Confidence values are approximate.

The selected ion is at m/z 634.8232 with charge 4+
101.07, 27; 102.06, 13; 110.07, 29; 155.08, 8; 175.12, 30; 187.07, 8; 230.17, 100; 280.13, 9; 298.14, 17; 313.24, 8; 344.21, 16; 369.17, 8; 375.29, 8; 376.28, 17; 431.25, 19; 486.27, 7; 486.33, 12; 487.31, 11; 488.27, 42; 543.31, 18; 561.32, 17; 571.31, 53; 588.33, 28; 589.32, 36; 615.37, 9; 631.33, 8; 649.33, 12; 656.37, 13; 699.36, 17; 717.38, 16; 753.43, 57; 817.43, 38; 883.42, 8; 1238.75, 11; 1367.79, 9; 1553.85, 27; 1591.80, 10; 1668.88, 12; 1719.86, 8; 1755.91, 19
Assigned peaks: 101.07 (Imm-Q) | 102.06 (Imm-E) | 175.12 (y1+) | 230.17 (intact tag) | 344.21 (b1+) | 431.25 (b2+) | 486.27 (y4-CH4SO+) | 488.27 (b3+) | 561.32 (a4+) | 571.31 (b4-H2O+) | 589.32 (b4+) | 615.37 (internal EK[+229.1629]Q) | 656.37 (y6-CH4SO+) | 699.36 (b5-H2O+) | 717.38 (b5+) | 753.43 (y7-CH4SO+) | 817.43 (y7+) | 1238.75 (y9-CH4SO+) | 1367.79 (y10-CH4SO+) | 1553.85 (y12-CH4SO+) | 1591.80 (b11+) | 1668.88 (y13-CH4SO+) | 1719.86 (b12+) | 1755.91 (y14-CH4SO+)
Best match: [+229.1629]-NSGTQSDGEEK[+229.1629]QPGLVM[+15.9949]ER
How sure: highly likely, 90%
Also possible: n/a
Calculated monoisotopic mass: 2535.2641 Da
Matched intensity: 74%
Cleavages seen: 8 of 18
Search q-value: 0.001
Neutral mass: 2535.264 Da
Order not shown by the fragments: S6-K11, P13-E18

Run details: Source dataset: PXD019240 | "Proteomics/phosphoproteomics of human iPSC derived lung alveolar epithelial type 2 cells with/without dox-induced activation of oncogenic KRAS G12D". Sampled organism(s): Homo sapiens. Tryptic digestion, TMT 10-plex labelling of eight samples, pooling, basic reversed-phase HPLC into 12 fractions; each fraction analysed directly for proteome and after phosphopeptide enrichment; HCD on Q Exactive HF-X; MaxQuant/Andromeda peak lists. Conditions of this sample: strain: iPSC line with NKX2-1 GFP and SFTPC tdTomato reporters; material: iPSC-derived alveolar epithelial type 2 cells; genotype: doxycycline-inducible KRAS G12D in AAVS1; extract: whole proteome; tmt mix: doxycycline vs vehicle. The digestion used trypsin. Measurements were performed with Q Exactive HF-X as the instrument. Charge deconvolution was applied to those fragments whose charge was readable.